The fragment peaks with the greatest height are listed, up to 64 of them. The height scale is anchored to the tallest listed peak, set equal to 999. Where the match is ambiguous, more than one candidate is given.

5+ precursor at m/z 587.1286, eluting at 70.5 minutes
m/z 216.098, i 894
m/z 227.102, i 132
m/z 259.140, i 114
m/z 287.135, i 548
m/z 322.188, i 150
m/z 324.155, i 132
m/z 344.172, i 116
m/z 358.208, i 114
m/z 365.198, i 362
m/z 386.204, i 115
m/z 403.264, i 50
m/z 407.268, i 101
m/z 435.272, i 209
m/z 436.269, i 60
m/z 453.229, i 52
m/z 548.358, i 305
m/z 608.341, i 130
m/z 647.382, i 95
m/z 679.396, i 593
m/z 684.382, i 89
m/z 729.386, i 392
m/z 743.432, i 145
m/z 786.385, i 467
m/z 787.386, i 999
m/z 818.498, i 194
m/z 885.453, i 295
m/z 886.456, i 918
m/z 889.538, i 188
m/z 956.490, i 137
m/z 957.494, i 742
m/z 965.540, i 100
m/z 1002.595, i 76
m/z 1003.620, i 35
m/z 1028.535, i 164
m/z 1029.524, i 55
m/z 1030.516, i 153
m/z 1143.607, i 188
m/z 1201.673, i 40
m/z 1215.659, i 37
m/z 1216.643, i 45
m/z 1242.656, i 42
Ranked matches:
1) LHALLMPPEPIIINHVISVDPNDQKK, highly likely
PTMs: none
Formula: C133H219N35O37S
Theoretical neutral mass: 2930.6052 Da
Mass error: +0.5 ppm
Matched intensity: 29%
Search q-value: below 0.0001
Protein match: SWI/SNF-related matrix-associated actin-dependent regulator of chromatin subfamily D member 1 (Smarcd1, Q61466)
Organism: Mus musculus
Observed mass: 2930.607 Da
Stretches of unproven order: L1-A3, P7-E9, P10-H15, S18-D20, P21-D23, Q24-K26
Fragment matches:
403.264: y3+
729.386: y6+
365.198: y6++
1030.516: y9+
344.172: y9+++
1143.607: y10+
1242.656: y11+
965.540: y17++
322.188: b3+
435.272: b4+
548.358: b5+
679.396: b6+
324.155: int(PPE)
Probable co-eluting peptide: SGAAVCEFFLK, charge 2, m/z 586.29; its peaks: b3+ 216.098, b4+ 287.135, b5+ 386.204, y3+ 407.268, y6+ 786.385, y7+ 885.453, y8+ 956.490

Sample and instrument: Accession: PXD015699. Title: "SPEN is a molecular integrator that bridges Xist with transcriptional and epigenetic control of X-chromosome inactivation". The biological material was derived from Mus musculus. Recorded for this sample: material: nuclear extract; extract: GFP-trap immunoprecipitate. Peptides were generated by digestion with trypsin. Fragment spectra were generated by HCD and measured on Q Exactive HF-X.